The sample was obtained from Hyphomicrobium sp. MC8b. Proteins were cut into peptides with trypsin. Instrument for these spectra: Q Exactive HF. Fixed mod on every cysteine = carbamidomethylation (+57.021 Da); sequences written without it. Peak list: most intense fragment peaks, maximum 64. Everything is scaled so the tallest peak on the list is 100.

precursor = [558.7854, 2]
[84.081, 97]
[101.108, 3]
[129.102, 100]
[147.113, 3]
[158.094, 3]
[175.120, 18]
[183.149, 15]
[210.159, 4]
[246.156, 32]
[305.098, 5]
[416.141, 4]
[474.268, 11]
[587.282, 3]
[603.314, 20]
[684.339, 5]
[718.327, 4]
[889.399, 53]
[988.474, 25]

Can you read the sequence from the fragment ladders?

Charge 2+ and m/z 558.7854 put the neutral mass of the precursor at 1115.556 Da.

y ions, from the C-terminus, starting at water plus a proton (19.018):
y1 175.120: +156.102 = R
y2 246.156: +71.036 = A
y4 474.268: +228.112 = a gap that may be D + L/I, or E + V, or M + P (this step gives no order)
y5 603.314: +129.046 = E
y6 718.327: +115.013 = D
y8 889.399: +171.072 = a gap that may be G + N (this step gives no order)
y9 988.474: +99.075 = V
Delta mass, final y ion to intact peptide (MH+): 128.09 = K

Putting the steps together: KV<gap 171.072>DE<gap 228.112>AR. This is not a full sequence.

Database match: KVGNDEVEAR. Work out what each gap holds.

The gap of 171.072 is GN, calculated 171.064.
The gap of 228.112 is VE, calculated 228.111.
Whole peptide: calculated 1115.557 Da, measured 1115.556.

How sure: confident
Annotation: K-NH3 immonium = 84.081, y8 = 889.399, y2 = 246.156, y9 = 988.474, y5 = 603.314, y1 = 175.120, y4 = 474.268, b2-H2O = 210.159, y6 = 718.327, internal-GNDE = 416.141, a1 = 101.108, y1-NH3 = 158.094